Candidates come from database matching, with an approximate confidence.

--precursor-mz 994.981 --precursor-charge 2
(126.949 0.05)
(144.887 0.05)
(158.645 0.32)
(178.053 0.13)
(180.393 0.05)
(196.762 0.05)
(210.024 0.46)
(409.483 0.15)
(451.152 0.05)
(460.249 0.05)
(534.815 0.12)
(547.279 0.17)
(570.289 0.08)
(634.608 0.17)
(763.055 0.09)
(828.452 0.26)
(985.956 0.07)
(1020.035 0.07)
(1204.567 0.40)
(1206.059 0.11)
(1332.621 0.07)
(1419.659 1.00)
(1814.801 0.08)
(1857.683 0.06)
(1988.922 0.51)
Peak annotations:
| m/z | ion |
|---|---|
| 1419.66 | y(14)+ |
| 1988.92 | p+ |
| 1204.57 | y(12)+ |
| 828.45 | y(8)+ |
| 547.28 | y(5)+ |
| 570.29 | b(6)+ |
| 1814.80 | b(19)+ |
| 1332.62 | y(13)+ |
| 985.96 | p-H2O++ |
| 460.25 | y(4)+ |
Candidate peptides:
#1 LGNDAVSQDSSSPALSGVER - strong
Monoisotopic mass: 1987.9447 Da
Explained intensity: 58%
Cleavages seen: 7 of 19
Source protein: F-actin-uncapping protein LRRC16A (CARMIL1, Q5VZK9)
Position in protein: 1186-1205
Observed mass: 1987.947 Da

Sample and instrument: The material is from Homo sapiens. Conditions of this sample: strain: HCT116; material: cells; treatment: DSP crosslinking; extract: immunoprecipitation, on-bead tryptic digest. Proteolysis was carried out with trypsin. Acquisition instrument: Q Exactive Plus. The peak lists were processed by MaxQuant, which moves fragments of known charge to their 1+ m/z.